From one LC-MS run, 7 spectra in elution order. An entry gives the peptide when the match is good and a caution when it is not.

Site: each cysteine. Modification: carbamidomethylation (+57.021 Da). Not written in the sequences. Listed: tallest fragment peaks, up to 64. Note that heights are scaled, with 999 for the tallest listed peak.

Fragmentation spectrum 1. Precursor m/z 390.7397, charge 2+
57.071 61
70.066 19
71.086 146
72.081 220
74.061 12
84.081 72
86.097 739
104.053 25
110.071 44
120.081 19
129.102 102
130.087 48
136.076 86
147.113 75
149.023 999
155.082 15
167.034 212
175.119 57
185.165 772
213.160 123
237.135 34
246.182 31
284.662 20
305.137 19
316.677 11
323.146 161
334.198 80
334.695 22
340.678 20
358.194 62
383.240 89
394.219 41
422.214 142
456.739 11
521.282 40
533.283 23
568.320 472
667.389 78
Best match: unassigned

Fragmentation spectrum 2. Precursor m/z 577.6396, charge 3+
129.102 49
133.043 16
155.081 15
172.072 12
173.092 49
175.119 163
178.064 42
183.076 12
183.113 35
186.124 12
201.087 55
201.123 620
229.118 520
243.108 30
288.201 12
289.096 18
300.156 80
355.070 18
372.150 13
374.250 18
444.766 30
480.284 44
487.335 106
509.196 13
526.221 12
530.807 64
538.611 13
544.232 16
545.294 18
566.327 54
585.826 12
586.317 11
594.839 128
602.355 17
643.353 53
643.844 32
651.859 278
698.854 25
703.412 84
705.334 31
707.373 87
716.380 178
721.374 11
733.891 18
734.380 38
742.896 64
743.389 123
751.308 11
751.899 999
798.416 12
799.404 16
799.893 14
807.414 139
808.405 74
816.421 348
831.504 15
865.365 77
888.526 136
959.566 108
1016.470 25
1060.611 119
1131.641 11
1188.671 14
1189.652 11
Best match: VEAENGATAGKTDLAKR
Estimated confidence: 99%
Ions assigned: 155.08 = internal-AT-H2O, 172.07 = internal-NG, 173.09 = internal-AT, 175.12 = y1, 183.08 = internal-EA-H2O, 186.12 = internal-GK, 201.09 = internal-EA, 201.12 = a2, 229.12 = b2, 243.11 = internal-NGA, 300.16 = b3, 372.15 = internal-AENG, 374.25 = y3, 444.77 = y8²⁺, 480.28 = y9²⁺, 487.34 = y4, 530.81 = y10²⁺, 566.33 = y11²⁺, 594.84 = y12²⁺, 651.86 = y13²⁺, 703.41 = y6, 707.37 = y14-H2O²⁺, 716.38 = y14²⁺, 742.90 = y15-H2O²⁺, 743.39 = y15-NH3²⁺, 751.90 = y15²⁺, 807.41 = y16-H2O²⁺, 816.42 = y16²⁺, 831.50 = y7, 888.53 = y8, 959.57 = y9, 1060.61 = y10, 1131.64 = y11, 1188.67 = y12

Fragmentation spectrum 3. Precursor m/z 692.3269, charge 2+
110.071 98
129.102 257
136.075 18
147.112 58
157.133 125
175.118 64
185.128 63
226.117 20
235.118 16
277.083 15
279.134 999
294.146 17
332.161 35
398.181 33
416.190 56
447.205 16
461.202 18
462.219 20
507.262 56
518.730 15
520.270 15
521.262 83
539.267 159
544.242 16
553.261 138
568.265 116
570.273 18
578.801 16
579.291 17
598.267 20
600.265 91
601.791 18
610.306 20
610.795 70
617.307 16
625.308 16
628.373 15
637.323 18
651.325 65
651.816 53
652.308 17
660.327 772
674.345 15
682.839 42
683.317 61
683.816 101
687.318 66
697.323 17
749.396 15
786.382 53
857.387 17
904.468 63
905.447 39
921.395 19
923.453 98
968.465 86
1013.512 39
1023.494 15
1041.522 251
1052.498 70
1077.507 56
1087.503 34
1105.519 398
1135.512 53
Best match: AIM[Oxidation]EHVRDHPY
Estimated confidence: 99%
Ions assigned: 110.07 = immonium H, 136.08 = immonium Y, 157.13 = a2, 185.13 = b2, 235.12 = internal-HP, 277.08 = internal-M[Oxidation]E, 279.13 = y2, 332.16 = b3, 398.18 = y3-H2O, 416.19 = y3, 461.20 = b4, 462.22 = y7²⁺, 553.26 = b9²⁺, 568.27 = y9-CH4SO²⁺, 570.27 = a5, 598.27 = b5, 600.27 = y9²⁺, 601.79 = b10²⁺, 660.33 = precursor-CH4SO²⁺, 683.32 = precursor-H2O²⁺, 683.82 = precursor-NH3²⁺, 687.32 = y5, 697.32 = b6, 786.38 = y6, 905.45 = y7-H2O, 923.45 = y7, 968.47 = b8, 1041.52 = b9-CH4SO, 1052.50 = y8, 1087.50 = b9-H2O, 1105.52 = b9

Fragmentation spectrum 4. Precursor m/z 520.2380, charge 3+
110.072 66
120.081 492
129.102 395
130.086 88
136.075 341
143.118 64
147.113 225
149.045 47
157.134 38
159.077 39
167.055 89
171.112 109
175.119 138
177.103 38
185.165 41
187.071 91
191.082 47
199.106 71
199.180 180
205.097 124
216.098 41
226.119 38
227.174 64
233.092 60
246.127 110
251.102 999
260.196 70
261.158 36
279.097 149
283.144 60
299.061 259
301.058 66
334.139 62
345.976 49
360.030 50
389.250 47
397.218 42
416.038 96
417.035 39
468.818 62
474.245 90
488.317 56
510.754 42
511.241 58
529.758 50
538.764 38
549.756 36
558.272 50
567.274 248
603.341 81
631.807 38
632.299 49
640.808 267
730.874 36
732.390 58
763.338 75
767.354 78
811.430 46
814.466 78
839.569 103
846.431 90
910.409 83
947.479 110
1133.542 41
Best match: DYFGETNEDVNKK
Estimated confidence: 99%
Ions assigned: 120.08 = immonium F, 129.10 = y1-H2O, 130.09 = y1-NH3, 136.08 = immonium Y, 147.11 = y1, 159.08 = internal-GE-CO, 177.10 = internal-FG-CO, 187.07 = internal-GE, 205.10 = internal-FG, 216.10 = internal-TN, 251.10 = a2, 279.10 = b2, 334.14 = internal-FGE, 389.25 = y3, 474.25 = y8²⁺, 488.32 = y4, 529.76 = y9-H2O²⁺, 538.76 = y9²⁺, 558.27 = y10-H2O²⁺, 567.27 = y10²⁺, 603.34 = y5, 631.81 = y11-H2O²⁺, 632.30 = y11-NH3²⁺, 640.81 = y11²⁺, 732.39 = y6, 846.43 = y7, 947.48 = y8, 1133.54 = y10

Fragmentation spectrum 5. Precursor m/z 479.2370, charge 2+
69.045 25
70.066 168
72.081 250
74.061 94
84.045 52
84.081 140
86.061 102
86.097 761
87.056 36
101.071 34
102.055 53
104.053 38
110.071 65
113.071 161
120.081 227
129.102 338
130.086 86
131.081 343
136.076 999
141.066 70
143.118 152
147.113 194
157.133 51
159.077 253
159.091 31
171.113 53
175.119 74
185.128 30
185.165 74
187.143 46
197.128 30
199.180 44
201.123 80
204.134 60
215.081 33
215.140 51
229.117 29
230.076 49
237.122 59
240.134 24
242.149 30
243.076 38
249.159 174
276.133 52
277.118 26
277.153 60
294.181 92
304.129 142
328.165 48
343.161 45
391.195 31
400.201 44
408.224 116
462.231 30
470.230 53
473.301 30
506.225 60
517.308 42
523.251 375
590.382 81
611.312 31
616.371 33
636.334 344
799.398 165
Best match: GTYLDNFK
Estimated confidence: 98%
Ions assigned: 74.06 = immonium T, 84.08 = immonium K-NH3, 86.10 = immonium L/I, 87.06 = immonium N, 120.08 = immonium F, 129.10 = y1-H2O, 130.09 = y1-NH3, 131.08 = a2, 136.08 = immonium Y, 141.07 = b2-H2O, 147.11 = y1, 159.08 = b2, 201.12 = internal-LD-CO, 229.12 = internal-LD, 230.08 = internal-DN, 277.15 = y2-NH3, 294.18 = y2, 304.13 = b3-H2O, 343.16 = internal-LDN, 391.20 = y3-NH3, 400.20 = y6²⁺, 408.22 = y3, 470.23 = precursor-H2O²⁺, 506.23 = y4-NH3, 523.25 = y4, 636.33 = y5, 799.40 = y6

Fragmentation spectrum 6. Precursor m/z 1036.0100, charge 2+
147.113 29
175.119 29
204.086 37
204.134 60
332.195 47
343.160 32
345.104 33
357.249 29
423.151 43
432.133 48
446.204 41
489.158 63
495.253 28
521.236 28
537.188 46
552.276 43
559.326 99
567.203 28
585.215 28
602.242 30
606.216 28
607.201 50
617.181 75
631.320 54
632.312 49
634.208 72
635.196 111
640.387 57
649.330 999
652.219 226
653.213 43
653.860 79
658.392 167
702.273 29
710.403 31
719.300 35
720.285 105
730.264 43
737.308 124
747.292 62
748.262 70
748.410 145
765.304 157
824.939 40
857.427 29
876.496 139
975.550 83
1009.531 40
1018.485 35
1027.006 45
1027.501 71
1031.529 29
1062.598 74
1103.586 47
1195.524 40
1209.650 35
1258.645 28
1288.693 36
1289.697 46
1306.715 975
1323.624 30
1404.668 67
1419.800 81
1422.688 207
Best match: unassigned

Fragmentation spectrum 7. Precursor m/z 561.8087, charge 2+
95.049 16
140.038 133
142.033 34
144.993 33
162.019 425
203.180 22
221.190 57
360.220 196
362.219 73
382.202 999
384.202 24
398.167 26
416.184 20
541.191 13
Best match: unidentified

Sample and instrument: The proteins were cleaved with trypsin.